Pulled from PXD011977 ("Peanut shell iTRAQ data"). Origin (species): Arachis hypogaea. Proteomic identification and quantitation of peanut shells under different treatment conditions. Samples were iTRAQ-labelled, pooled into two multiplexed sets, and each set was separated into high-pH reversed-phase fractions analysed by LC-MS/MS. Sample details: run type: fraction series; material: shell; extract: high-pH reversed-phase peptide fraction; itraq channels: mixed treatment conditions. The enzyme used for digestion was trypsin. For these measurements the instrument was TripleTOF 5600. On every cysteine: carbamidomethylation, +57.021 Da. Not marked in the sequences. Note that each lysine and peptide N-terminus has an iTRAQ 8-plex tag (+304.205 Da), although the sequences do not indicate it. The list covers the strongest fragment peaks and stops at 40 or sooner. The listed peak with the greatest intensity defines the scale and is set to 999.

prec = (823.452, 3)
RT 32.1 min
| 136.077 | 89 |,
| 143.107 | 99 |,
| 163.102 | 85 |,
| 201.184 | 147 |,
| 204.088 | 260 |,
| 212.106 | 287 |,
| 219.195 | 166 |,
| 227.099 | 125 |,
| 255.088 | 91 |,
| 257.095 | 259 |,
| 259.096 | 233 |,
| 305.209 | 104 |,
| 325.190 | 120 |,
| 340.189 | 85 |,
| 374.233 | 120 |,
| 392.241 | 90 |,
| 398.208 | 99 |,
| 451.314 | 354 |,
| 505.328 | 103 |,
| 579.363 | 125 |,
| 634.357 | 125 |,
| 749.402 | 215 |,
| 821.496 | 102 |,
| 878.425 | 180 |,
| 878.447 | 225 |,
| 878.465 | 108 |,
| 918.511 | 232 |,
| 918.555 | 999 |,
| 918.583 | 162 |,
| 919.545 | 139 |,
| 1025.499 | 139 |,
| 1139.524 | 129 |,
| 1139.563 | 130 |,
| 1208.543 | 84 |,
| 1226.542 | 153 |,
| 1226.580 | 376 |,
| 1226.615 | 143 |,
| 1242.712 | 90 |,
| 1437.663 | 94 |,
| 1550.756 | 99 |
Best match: SIEDEFNSPNLPELQK
Confidence in the match: 0.99
Bonds covered: 13 of 15; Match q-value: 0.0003; Source protein: NEDD8-activating enzyme E1 regulatory subunit (Ahy_A03g015652, A0A445E0V9); Organism: Arachis hypogaea; Precursor neutral mass: 2467.334 Da
Matched peaks:
* 305.209 = tag ion
* 392.241 = b(1)+
* 451.314 = y(1)+
* 505.328 = b(2)+
* 579.363 = y(2)+
* 634.357 = b(3)+
* 749.402 = b(4)+
* 821.496 = y(4)+
* 878.447 = b(5)+
* 918.555 = y(5)+
* 1025.499 = b(6)+
* 1139.563 = b(7)+
* 1226.580 = b(8)+
* 1242.712 = y(8)+
* 1437.663 = b(10)+
* 1550.756 = b(11)+